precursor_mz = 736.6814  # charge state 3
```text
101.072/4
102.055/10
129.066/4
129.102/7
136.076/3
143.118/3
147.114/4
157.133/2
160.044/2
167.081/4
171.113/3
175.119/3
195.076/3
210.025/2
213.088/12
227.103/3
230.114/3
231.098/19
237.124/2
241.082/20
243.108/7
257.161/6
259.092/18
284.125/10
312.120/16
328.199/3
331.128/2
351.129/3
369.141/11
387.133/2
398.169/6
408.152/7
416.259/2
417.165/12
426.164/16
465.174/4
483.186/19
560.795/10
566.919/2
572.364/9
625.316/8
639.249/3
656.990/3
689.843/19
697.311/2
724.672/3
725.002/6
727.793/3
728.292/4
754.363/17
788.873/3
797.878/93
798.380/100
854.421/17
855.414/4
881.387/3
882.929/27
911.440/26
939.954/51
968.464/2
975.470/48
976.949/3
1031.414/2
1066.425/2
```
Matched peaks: y1 +R = 175.119; y3 +QI = 416.259; y4 +R = 572.364; y9^2 = 560.795; y10^2 +E = 625.316; y11^2 +E = 689.843; y12^2 +E = 754.363; y13^2 +S = 797.878; y14^2 +I = 854.421; y15^2 +G = 882.929; y16^2 +G = 911.440; y17^2 +G = 939.954; y18^2 +A = 975.470; b2 +EE = 259.092; y13-H2O^2 = 788.873; b2-H2O = 241.082; b3-H2O = 312.120; b4-H2O = 369.141; b5-H2O = 426.164; b6-H2O = 483.186; a1 = 102.055; a2 = 231.098; internal AG = 129.066; internal GI-CO = 143.118; internal GI = 171.113; internal AGGG = 243.108; imm. Q = 101.072; imm. Y = 136.076; y13^2 13C = 798.380
Sequence: EEAGGGISEEEAAQYDRQIR
Chance of being right: 0.99
PTMs: none
Elemental formula: C90H142N28O37
Backbone bonds with an ion: 13 of 19
Organism: Homo sapiens
Neutral mass: 2207.022 Da

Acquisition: The sample was taken from Homo sapiens. Protease for the digest: trypsin. Fragmentation was done with HCD.